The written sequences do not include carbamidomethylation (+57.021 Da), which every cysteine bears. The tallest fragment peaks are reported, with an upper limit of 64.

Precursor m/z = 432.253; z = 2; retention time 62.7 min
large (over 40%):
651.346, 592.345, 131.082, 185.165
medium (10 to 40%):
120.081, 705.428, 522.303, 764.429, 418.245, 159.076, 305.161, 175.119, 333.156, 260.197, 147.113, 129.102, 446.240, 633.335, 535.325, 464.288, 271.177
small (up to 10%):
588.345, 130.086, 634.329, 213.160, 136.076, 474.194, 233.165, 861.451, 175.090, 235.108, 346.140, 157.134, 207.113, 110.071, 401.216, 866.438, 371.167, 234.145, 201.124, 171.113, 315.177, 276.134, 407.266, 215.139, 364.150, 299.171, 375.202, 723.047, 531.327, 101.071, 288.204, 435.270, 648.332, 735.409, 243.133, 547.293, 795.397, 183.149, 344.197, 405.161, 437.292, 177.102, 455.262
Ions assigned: 592.345 is y6; 131.082 is a2; 120.081 is immonium F; 705.428 is y7; 159.076 is b2; 333.156 is internal GAGF; 260.197 is y2; 147.113 is y1; 129.102 is y1-H2O; 535.325 is y5; 464.288 is y4; 130.086 is y1-NH3; 276.134 is internal AGF; 407.266 is y3; 299.171 is internal LGAG
Possible peptides:
1. SALGAGFIK (prob. 0.99)
Mods: none
Elemental formula: C40H66N10O11
Theoretical neutral mass: 862.4913 Da
Matched intensity: 42%
Cleavages seen: 7 of 8
Protein match: Uncharacterized protein (g.29255, A0A1B6FNW6)
Measured neutral mass: 862.491 Da
Order taken from the database: S1-A2

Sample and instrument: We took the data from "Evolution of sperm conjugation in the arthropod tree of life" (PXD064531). Recorded for this sample: organism: Cuerna striata; material: spermatostyles (pooled from several males); extract: SDS-PAGE gel slice, in-gel tryptic digest; fraction: gel slice 2. Proteins were proteolysed with trypsin. Spectrometer: Orbitrap Fusion Lumos.